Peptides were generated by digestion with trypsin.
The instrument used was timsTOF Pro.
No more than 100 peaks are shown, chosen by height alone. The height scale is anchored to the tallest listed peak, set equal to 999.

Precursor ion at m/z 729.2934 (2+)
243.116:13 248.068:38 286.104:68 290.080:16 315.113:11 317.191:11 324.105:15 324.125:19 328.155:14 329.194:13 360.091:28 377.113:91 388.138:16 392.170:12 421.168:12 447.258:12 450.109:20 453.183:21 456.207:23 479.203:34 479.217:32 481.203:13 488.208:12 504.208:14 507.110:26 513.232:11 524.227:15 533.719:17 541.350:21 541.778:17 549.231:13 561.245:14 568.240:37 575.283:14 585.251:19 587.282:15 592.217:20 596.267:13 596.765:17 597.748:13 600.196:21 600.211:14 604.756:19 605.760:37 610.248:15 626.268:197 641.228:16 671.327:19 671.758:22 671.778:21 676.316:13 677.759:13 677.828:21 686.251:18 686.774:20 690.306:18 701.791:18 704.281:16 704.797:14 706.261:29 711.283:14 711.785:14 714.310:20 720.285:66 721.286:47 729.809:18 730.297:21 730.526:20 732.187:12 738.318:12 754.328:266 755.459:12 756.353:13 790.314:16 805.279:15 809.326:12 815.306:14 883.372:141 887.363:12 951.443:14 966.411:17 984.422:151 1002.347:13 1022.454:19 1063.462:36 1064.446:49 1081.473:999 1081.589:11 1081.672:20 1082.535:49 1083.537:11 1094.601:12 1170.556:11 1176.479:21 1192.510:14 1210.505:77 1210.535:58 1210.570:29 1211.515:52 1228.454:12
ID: SC[+57.0215]EPTEQFSC[+57.0215]GR - near certain
PTMs: carbamidomethylation on C2 and carbamidomethylation on C10 | Calculated mass: 1456.5711 Da | Error: +0.8 ppm | Backbone bonds with an ion: 8 of 11 | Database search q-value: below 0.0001 | Source protein: Coagulation factor IX (f9b, A0A8C9X3N9)
Fragment ions:
| m/z | ion |
|---|---|
| 392.170 | y3 |
| 479.203 | y4 |
| 626.268 | y5 |
| 754.328 | y6 |
| 883.372 | y7 |
| 984.422 | y8 |
| 1081.473 | y9 |
| 1210.505 | y10 |
| 605.760 | y10++ |
| 248.068 | b2 |
| 377.113 | b3 |
| 966.411 | y8-H2O |
| 1063.462 | y9-H2O |
| 1064.446 | y9-NH3 |
| 1192.510 | y10-H2O |
| 720.285 | precursor-H2O++ |
| 290.080 | internal C[+57.0215]E |
| 456.207 | internal PTEQ |
| 690.306 | internal PTEQFS |
| 1211.515 | y10 isotope |